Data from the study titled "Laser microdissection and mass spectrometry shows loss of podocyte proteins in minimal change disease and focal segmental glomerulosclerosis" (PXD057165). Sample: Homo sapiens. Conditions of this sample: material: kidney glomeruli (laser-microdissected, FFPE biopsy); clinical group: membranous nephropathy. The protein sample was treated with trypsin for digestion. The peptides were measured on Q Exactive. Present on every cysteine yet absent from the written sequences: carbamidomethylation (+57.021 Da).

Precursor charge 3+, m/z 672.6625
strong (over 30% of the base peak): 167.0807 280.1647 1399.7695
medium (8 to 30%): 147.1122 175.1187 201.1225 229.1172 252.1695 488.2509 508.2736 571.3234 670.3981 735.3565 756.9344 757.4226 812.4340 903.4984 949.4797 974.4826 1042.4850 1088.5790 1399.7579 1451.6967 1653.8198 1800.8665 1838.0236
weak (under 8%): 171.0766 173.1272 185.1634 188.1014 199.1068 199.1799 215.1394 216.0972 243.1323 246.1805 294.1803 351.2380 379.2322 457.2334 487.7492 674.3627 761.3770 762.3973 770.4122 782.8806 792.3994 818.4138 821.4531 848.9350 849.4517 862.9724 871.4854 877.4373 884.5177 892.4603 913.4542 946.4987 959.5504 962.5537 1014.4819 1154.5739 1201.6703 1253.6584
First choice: NTFAEVTGLSPGVTYYFK + a sodium ion in place of a proton (+21.982 Da) (site open) (40%)
Precursor neutral mass: 2014.966 Da
Identified fragments: y1 (147.1122), y15 (1653.8198), y16 (1800.8665), b10 (1042.4850), y8 (974.4826), y7 (877.4373), y14-H2O^2+ (782.8806), y2 (294.1803), a10 (1014.4819), b2 (216.0972), y8^2+ (487.7492), y15-H2O^2+ (818.4138), a2 (188.1014)